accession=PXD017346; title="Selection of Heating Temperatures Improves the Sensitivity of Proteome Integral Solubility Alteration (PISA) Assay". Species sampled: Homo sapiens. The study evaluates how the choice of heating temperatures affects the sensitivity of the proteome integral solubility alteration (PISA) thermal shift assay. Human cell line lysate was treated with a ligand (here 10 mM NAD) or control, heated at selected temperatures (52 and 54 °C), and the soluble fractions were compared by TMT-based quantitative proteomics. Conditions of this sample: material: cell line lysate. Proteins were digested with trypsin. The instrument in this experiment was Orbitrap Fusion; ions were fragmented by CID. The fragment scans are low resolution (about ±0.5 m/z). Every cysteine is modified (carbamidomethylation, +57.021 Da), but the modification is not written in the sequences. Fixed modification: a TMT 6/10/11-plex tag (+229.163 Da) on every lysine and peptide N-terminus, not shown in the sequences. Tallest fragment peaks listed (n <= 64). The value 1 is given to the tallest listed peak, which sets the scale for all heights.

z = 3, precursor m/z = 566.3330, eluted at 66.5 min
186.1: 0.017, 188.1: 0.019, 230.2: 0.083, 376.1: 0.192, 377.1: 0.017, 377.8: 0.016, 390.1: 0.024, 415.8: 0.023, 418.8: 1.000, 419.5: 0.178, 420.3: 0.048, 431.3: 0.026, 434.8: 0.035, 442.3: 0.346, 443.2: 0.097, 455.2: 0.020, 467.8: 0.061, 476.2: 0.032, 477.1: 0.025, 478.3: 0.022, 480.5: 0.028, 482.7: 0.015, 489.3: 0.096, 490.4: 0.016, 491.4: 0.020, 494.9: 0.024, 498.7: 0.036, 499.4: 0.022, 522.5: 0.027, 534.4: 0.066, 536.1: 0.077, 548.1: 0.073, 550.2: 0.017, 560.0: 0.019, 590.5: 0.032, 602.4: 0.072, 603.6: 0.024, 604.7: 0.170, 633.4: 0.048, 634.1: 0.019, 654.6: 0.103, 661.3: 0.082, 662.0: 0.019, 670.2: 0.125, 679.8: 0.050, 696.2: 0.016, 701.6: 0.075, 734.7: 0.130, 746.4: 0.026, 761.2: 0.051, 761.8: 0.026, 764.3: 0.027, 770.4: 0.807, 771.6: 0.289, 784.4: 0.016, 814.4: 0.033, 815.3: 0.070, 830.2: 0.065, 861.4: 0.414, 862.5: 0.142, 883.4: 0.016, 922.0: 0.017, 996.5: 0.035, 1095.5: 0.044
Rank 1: CGWLDLVLLK with a sodium ion in place of a proton (+21.982 Da); the site is not settled, probability 40%
Assignments: 376.1 y(1) | 377.1 y(1)+i | 390.1 b(1) | 442.3 b(5)(2+) | 476.2 y(6)(2+) | 489.3 y(2) | 490.4 y(2)+i | 498.7 b(6)(2+) | 602.4 y(3) | 603.6 y(3)+i | 604.7 b(8)(2+) | 633.4 b(3) | 654.6 y(9)(2+) | 661.3 b(9)(2+) | 701.6 y(4) | 746.4 b(4) | 814.4 y(5) | 883.4 b(5) | 996.5 b(6) | 1095.5 b(7)